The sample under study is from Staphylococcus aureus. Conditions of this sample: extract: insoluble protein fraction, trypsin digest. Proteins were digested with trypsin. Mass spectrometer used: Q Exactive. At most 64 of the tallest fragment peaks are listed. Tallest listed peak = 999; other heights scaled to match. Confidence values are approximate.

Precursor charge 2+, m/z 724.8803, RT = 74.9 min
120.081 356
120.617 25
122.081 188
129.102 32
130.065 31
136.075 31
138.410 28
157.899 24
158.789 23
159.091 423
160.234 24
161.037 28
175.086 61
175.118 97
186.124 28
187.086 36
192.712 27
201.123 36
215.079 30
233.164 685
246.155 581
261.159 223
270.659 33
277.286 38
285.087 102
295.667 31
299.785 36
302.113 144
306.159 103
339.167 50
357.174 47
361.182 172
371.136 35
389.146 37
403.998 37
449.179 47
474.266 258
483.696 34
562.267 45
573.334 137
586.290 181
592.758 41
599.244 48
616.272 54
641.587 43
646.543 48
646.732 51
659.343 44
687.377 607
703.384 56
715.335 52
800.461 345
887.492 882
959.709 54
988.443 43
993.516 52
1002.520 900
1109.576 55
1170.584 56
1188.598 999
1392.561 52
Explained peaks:
| m/z | ion |
|---|---|
| 120.08 | F immonium |
| 159.09 | W immonium |
| 175.12 | y1 |
| 201.12 | SL internal |
| 233.16 | a2 |
| 246.16 | y2 |
| 261.16 | b2 |
| 302.11 | WD internal |
| 361.18 | y3 |
| 371.14 | WDS-H2O internal |
| 389.15 | WDS internal |
| 449.18 | FWD internal |
| 474.27 | y4 |
| 562.27 | b4 |
| 573.33 | y5 |
| 586.29 | y10-NH3²⁺ |
| 687.38 | y6 |
| 800.46 | y7 |
| 887.49 | y8 |
| 1002.52 | y9 |
| 1170.58 | y10-H2O |
| 1188.60 | y10 |
ID: LFWDSLNVIDAR (confidence 99%)
Mods: none; Elemental formula: C67H101N17O19; Calculated monoisotopic mass: 1447.7460 Da; Bonds covered: 10 of 11; Measured neutral mass: 1447.746 Da; Residues whose order the peaks leave open: L1-F2